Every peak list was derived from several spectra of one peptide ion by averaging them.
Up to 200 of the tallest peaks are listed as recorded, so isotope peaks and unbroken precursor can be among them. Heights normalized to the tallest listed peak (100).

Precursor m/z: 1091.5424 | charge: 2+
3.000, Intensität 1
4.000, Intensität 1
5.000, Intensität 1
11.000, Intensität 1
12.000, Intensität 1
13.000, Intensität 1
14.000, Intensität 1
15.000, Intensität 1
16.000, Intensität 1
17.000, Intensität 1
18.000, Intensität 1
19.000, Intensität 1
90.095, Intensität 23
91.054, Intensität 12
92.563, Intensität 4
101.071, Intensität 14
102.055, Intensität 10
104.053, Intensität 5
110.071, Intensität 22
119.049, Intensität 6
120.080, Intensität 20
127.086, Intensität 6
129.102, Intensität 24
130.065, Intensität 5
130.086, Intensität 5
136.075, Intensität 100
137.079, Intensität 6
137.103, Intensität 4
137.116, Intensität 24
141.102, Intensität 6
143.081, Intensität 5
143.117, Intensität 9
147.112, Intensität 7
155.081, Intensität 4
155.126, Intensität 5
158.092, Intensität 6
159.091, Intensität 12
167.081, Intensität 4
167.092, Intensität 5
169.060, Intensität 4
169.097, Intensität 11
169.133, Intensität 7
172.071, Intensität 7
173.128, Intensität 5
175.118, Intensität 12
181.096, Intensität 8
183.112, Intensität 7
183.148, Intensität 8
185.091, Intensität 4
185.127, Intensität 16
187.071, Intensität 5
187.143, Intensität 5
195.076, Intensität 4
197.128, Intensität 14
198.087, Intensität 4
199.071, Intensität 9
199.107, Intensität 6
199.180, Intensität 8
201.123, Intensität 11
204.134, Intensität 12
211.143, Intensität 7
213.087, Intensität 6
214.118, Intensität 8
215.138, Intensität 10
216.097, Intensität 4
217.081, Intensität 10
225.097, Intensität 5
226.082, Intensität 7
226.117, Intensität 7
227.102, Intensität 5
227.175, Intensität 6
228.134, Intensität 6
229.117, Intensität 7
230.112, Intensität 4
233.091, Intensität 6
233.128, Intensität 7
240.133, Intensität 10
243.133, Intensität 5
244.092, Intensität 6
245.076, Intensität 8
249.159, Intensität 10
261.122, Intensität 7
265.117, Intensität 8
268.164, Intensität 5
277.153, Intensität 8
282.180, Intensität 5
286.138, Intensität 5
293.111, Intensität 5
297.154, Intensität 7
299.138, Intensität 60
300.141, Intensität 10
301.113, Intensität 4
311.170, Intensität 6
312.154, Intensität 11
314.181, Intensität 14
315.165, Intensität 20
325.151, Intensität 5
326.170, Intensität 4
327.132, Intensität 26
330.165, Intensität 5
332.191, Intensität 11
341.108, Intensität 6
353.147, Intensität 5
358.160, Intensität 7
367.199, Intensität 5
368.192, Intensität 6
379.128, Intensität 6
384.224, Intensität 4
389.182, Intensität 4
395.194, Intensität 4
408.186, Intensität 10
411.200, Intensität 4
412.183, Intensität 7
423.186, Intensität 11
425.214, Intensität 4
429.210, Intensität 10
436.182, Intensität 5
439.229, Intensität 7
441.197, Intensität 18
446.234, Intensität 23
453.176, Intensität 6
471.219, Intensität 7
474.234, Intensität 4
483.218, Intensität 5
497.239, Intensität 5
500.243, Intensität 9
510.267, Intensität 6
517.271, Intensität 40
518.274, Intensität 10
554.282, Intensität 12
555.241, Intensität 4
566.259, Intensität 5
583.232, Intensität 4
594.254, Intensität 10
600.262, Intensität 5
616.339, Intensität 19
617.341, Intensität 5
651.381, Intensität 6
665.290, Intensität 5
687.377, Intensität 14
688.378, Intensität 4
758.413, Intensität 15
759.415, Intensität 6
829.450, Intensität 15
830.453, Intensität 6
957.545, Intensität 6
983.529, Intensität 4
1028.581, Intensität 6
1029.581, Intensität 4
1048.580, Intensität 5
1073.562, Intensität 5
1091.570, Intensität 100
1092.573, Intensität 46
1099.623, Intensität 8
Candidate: YYLGNADE[+43.9898]IAAKAAAVANQGK (very high, 99%)
Mods: carboxylation on E8
Intensity explained: 38%
Bond coverage: 14 of 20
Species: Escherichia coli
Residues whose order the peaks leave open: L3-G4, N5-I9
Ions assigned: 147.112 is y_1, 204.134 is y_2, 332.191 is y_3, 446.234 is y_4, 517.271 is y_5, 616.339 is y_6, 687.377 is y_7, 758.413 is y_8, 829.450 is y_9, 957.545 is y_10, 1028.581 is y_11, 1099.623 is y_12, 327.132 is b_2, 497.239 is b_4, 129.102 is y_1-H2O, 130.086 is y_1-NH3, 314.181 is y_3-H2O, 315.165 is y_3-NH3, 429.210 is y_4-NH3, 500.243 is y_5-NH3, 594.254 is b_5-NH3, 665.290 is b_6-NH3, 299.138 is a_2, 214.118 is int. AAA, 301.113 is int. NAD, 358.160 is int. E[+43.9898]IA, 101.071 is Imm-Q, 136.075 is Imm-Y, 137.079 is Imm-Y isotope, 300.141 is a_2 isotope, 518.274 is y_5 isotope, 617.341 is y_6 isotope, 688.378 is y_7 isotope, 759.415 is y_8 isotope, 830.453 is y_9 isotope, 1029.581 is y_11 isotope

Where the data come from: This sample is of Escherichia coli origin. How were the ions fragmented? By HCD.